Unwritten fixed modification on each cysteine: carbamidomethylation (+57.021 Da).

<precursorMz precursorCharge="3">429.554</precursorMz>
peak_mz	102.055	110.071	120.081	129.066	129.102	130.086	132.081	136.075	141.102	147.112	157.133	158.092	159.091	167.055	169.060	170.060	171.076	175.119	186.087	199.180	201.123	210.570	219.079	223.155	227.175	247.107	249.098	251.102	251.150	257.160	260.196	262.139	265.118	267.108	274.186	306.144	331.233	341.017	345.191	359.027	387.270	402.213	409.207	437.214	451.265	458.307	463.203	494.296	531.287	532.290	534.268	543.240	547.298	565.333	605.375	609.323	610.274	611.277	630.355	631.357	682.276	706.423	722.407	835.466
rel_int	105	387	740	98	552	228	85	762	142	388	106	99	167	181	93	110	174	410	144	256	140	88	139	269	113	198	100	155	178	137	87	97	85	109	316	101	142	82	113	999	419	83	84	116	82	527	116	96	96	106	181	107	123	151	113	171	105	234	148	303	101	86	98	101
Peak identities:
- 120.081: F immonium
- 458.307: y4
- 387.270: y3
- 175.119: y1
- 110.071: H immonium
- 274.186: y2
- 186.087: b2
- 257.160: y2-NH3
- 605.375: y5
- 102.055: E immonium
- 835.466: y7
- 682.276: b6
- 158.092: a2
- 169.060: b2-NH3
- 706.423: y6
Sequences that fit:
#1 GQEHETFAIVR: 99%
Mods: none
Intensity explained: 30%
Bonds covered: 8 of 10
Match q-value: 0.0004
Source protein: Vesicular integral-membrane protein VIP36-like (LOC116299838, A0A6P8I771)
Precursor neutral mass: 1285.640 Da

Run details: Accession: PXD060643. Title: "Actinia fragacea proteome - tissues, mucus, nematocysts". Organism: Actinia fragacea. Digest: trypsin. The data come from Q Exactive HF.